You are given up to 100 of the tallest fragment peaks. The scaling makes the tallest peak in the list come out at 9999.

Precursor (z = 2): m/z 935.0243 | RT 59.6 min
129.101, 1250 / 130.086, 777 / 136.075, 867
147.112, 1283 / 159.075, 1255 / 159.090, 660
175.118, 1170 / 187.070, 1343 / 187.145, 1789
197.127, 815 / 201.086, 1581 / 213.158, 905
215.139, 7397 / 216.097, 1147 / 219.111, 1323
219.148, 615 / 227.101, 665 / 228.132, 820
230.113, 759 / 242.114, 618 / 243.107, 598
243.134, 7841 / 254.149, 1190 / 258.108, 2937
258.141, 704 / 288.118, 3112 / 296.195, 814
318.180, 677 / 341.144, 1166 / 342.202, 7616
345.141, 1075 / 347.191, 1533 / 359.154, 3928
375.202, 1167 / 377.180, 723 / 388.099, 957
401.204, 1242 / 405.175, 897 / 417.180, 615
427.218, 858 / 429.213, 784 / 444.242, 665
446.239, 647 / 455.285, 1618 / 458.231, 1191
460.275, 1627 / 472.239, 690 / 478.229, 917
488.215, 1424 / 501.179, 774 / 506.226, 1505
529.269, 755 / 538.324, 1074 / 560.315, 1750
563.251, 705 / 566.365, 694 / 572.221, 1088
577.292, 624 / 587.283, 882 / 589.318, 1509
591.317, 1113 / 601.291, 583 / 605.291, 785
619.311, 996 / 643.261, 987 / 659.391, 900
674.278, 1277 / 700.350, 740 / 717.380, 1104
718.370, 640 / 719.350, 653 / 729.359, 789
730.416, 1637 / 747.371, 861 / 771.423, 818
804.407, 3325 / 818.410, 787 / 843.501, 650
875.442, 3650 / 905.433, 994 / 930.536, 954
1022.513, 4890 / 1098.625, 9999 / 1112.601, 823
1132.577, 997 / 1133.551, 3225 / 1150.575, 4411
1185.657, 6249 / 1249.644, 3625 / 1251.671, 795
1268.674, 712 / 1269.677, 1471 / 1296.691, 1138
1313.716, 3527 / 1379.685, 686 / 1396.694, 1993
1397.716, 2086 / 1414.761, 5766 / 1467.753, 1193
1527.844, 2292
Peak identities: none made
Top hit: no confident match
Observed mass: 1868.034 Da

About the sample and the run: The biological source of the sample is Mus musculus. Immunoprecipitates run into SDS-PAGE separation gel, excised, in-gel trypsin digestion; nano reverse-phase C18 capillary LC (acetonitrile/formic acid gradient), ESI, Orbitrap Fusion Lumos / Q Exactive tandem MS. The peptides come from proteins digested with trypsin. MS instrument: Orbitrap Fusion Lumos | fragmentation: HCD.